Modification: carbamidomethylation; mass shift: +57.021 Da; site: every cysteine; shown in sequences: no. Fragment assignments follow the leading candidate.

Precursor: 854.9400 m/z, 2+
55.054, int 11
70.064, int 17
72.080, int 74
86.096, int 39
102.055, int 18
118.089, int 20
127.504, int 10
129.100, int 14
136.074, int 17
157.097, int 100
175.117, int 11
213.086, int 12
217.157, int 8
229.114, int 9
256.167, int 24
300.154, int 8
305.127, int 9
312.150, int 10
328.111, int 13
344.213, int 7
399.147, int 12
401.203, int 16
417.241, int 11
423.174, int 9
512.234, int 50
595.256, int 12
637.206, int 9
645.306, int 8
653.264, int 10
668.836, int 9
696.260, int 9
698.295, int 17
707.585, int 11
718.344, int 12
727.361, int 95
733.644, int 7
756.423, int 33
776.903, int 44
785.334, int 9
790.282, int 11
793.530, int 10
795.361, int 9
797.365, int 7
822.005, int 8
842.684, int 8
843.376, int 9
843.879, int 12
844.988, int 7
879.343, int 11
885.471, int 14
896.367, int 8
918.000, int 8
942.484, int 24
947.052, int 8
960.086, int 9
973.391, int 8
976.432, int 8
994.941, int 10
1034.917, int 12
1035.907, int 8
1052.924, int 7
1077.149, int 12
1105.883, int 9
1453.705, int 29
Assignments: 70.064: imm P | 72.080: imm V | 86.096: imm L/I | 102.055: imm E | 129.100: a1 | 157.097: b1 | 175.117: y1 | 213.086: internal PD | 256.167: b2 | 300.154: internal DAL | 328.111: internal PDD | 399.147: internal PDDA | 417.241: y3 | 512.234: internal PDDAL | 718.344: y13-H2O++ | 727.361: y13++ | 756.423: y6 | 776.903: y14++ | 885.471: y7 | 942.484: y8 | 1453.705: y13
Suggested sequence: [Carbamyl]-IVPDDALGEPLEEIR
Confidence in the match: probable
Alternative assignments: n/a
PTMs: carbamylation on the N-terminus
Chemical formula: C74H121N19O27
Theoretical neutral mass: 1707.8679 Da
Error: -1.5 ppm
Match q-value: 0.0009
Protein match: A-type ATP synthase subunit I (atpI, I3R1C6)
Position in protein: 85-99
Species: Haloferax mediterranei
Precursor neutral mass: 1707.865 Da

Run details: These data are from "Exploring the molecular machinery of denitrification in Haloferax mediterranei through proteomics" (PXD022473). This one is from Haloferax mediterranei ATCC 33500. Recorded for this sample: strain: R-4 (ATCC 33500); material: membrane fraction (detergent micelles); genotype: wild type; treatment: anaerobic with 50 mM nitrate (denitrifying); time: 6 days anaerobic incubation; medium: 20% salt water with 0.5% yeast extract; extract: Triton X-100 solubilised membrane proteins; method: reversed-phase peptide LC, positive ESI QTOF, Auto MS/MS. Enzymatic digestion was performed using trypsin. Fragmentation type: CID.